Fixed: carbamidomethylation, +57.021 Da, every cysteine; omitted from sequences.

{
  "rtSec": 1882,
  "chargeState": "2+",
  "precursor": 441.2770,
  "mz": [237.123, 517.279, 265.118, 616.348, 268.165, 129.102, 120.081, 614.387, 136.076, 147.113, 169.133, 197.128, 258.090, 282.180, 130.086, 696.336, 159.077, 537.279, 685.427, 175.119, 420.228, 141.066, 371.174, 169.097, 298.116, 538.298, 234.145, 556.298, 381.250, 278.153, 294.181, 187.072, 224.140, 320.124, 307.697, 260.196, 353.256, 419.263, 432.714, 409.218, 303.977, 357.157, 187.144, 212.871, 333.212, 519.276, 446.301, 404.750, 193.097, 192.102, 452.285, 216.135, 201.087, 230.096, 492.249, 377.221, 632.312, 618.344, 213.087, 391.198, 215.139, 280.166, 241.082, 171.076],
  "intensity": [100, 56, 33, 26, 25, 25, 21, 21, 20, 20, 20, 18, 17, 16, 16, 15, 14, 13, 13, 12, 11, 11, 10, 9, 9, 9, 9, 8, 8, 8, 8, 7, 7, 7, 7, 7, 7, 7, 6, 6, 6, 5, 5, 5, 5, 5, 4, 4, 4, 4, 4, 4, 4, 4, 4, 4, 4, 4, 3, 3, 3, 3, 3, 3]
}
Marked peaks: 147.113 is y1 +K; 234.145 is y2 +S; 333.212 is y3 +V; 446.301 is y4 +L; 614.387 is y6 +PA; 307.697 is y6²⁺; 685.427 is y7 +A; 197.128 is b2 +T[-18.0106]I; 268.165 is b3 +A; 129.102 is y1-H2O; 130.086 is y1-NH3; 216.135 is y2-H2O; 215.139 is y4-NH3²⁺; 169.133 is a2; 282.180 is int. IAP; 381.250 is int. PALV
Call: T[-18.0106]IAPALVSK (probable, 90%)
Mods: dehydration on T1
Molecular formula: C41H72N10O11
Error: +1.4 ppm
Explained intensity: 28%
Cleavages seen: 6 of 8
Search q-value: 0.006
Source protein: Alpha-enolase (ENO1, P06733)
Location: 72-80
Observed mass: 880.539 Da

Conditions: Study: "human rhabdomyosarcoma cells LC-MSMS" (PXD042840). Sample source (organism): Homo sapiens. Recorded for this sample: strain: RD cell line; EV-A71 strain H; material: cells; medium: DMEM with 2% FBS; treatment: EV-A71 infection + Pien Tze Huang; dose: 20 µg/mL Pien Tze Huang; MOI 0.01; time: 24 h. Peptides were produced with trypsin as the protease. Instrument: Q Exactive HF, HCD.